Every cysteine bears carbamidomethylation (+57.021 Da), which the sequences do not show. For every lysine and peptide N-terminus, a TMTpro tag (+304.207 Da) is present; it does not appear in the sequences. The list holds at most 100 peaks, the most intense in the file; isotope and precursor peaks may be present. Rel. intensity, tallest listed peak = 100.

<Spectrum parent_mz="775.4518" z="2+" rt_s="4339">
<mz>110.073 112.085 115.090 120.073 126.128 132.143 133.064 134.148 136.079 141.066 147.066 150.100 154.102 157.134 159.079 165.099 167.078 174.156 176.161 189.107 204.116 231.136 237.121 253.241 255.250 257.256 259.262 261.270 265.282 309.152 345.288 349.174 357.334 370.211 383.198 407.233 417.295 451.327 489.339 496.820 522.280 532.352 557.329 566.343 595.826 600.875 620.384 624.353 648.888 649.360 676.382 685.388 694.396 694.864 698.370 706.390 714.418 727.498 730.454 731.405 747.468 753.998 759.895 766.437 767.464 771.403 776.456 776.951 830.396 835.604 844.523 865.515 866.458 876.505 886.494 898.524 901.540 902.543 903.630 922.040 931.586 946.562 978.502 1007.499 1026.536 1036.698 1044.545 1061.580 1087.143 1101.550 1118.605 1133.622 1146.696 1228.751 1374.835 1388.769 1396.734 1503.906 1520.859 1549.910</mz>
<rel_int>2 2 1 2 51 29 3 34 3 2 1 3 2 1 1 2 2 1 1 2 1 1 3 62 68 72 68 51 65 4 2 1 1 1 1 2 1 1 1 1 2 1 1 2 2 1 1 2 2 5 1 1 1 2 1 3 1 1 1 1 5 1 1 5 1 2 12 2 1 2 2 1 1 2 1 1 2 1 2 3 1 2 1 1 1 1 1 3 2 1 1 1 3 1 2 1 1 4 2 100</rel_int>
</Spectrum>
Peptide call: IACGPPQAK
Match confidence: good
Elemental formula: C56[13C]14H118N14[15N]4O18S
Monoisotopic mass: 1548.8943 Da
Share of listed intensity explained: 32%
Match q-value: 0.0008
Protein match: Protein PRRC2C isoform X2 (Prrc2c, A0A9J7JSD1)
Position in protein: 222-230
Measured neutral mass: 1548.889 Da
Order not shown by the fragments: I1-A2, P6-A8
Peaks accounted for: 126.128 reporter ion, 132.143 reporter ion, 134.148 reporter ion, 451.327 y1, 489.339 b2, 649.360 b3, 706.390 b4, 730.454 y4-NH3, 747.468 y4, 766.437 p-H2O++, 844.523 y5, 901.540 y6, 902.543 y6 isotope, 1044.545 y7-NH3, 1061.580 y7, 1549.910 p

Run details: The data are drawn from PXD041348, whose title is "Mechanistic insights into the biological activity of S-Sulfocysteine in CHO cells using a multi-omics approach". Species sampled: Cricetulus griseus. Sample conditions: run type: fraction series; strain: CHO-K1 GS; material: cells; extract: tryptic peptides, high pH reversed-phase fraction; fraction: fraction 4. Digestion of the proteins employed trypsin. Recorded on timsTOF Pro.